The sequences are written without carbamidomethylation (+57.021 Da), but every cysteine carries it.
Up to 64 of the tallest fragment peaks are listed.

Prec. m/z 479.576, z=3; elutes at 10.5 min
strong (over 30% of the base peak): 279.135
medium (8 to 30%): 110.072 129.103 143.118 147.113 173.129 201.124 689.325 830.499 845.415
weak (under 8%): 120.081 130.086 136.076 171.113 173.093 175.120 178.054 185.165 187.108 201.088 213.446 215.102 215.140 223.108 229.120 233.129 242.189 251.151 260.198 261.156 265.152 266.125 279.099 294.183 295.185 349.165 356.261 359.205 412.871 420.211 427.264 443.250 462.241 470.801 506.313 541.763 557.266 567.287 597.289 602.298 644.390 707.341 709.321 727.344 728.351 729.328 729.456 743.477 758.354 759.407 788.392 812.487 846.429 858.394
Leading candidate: not identified
Measured neutral mass: 1435.706 Da

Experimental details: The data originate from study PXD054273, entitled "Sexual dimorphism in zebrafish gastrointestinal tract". Sample origin: Danio rerio. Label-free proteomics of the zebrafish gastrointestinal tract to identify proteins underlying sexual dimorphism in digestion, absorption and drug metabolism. Proteins were cut into peptides with trypsin. Peptides were fragmented with HCD and the spectra were recorded on Q Exactive HF.